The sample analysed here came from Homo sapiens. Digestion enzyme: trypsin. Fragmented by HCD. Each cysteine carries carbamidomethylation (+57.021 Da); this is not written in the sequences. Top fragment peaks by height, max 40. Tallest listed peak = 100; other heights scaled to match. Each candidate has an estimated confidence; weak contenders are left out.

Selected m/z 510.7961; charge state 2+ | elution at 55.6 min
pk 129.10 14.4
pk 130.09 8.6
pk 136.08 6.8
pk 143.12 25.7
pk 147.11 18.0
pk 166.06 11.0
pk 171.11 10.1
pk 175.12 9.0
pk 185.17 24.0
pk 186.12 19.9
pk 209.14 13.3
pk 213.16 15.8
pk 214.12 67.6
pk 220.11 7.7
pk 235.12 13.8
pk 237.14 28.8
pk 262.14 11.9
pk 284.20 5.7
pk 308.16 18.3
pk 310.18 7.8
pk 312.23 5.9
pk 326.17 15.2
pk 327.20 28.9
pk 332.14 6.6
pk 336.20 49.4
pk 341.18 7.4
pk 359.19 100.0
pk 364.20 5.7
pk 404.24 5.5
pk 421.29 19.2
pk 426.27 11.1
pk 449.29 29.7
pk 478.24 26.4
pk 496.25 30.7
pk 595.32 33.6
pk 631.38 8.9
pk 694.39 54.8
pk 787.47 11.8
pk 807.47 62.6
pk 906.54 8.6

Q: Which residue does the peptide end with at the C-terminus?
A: K, that is, lysine.

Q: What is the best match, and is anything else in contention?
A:
1. (carb)-AVLVVHPDK | confident

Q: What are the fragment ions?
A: 129.10 y1-H2O, 130.09 y1-NH3, 147.11 y1, 185.17 internal-VL-CO, 186.12 a2, 209.14 internal-VH-CO, 213.16 internal-VL, 214.12 b2, 235.12 internal-HP, 237.14 internal-VH, 262.14 y2, 312.23 internal-VLV, 327.20 b3, 336.20 internal-VVH, 341.18 y3-H2O, 359.19 y3, 404.24 y7^2, 426.27 b4, 449.29 internal-LVVH, 478.24 y4-H2O, 496.25 y4, 595.32 y5, 694.39 y6, 807.47 y7, 906.54 y8